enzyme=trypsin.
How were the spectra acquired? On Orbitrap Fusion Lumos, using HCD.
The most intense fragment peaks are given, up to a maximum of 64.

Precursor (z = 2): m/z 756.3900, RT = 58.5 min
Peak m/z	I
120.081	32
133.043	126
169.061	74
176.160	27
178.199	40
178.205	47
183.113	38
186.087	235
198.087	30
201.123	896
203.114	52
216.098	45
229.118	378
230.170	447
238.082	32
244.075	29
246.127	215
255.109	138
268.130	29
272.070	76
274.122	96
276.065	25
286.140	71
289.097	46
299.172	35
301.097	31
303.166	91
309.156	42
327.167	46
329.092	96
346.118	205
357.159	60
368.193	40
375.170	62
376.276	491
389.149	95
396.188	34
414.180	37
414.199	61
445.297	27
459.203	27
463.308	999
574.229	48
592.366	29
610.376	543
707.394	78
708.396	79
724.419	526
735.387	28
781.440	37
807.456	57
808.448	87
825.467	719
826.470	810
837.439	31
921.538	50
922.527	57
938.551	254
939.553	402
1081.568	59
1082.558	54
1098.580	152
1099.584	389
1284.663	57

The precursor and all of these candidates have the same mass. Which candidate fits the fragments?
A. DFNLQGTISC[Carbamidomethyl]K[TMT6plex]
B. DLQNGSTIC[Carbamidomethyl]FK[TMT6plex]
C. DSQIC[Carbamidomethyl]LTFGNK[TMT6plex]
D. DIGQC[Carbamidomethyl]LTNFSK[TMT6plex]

It's D: DIGQC[Carbamidomethyl]LTNFSK[TMT6plex].

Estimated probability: 99%
Fragment matches:
m/z 376.276: y_1 +K[TMT6plex]
m/z 463.308: y_2 +S
m/z 610.376: y_3 +F
m/z 724.419: y_4 +N
m/z 825.467: y_5 +T
m/z 938.551: y_6 +L
m/z 1098.580: y_7 +C[Carbamidomethyl]
m/z 229.118: b_2 +DI
m/z 286.140: b_3 +G
m/z 414.199: b_4 +Q
m/z 574.229: b_5 +C[Carbamidomethyl]
m/z 445.297: y_2-H2O
m/z 592.366: y_3-H2O
m/z 707.394: y_4-NH3
m/z 807.456: y_5-H2O
m/z 808.448: y_5-NH3
m/z 268.130: b_3-H2O
m/z 396.188: b_4-H2O
m/z 201.123: a_2
m/z 186.087: GQ internal
m/z 198.087: TN-H2O internal
m/z 216.098: TN internal
m/z 246.127: C[Carbamidomethyl]L-CO internal
m/z 274.122: C[Carbamidomethyl]L internal
m/z 289.097: QC[Carbamidomethyl] internal
m/z 299.172: IGQ internal
m/z 346.118: GQC[Carbamidomethyl] internal
m/z 357.159: C[Carbamidomethyl]LT-H2O internal
m/z 375.170: C[Carbamidomethyl]LT internal
m/z 459.203: IGQC[Carbamidomethyl] internal
m/z 120.081: imm. F
m/z 133.043: imm. C(cam)
m/z 230.170: intact tag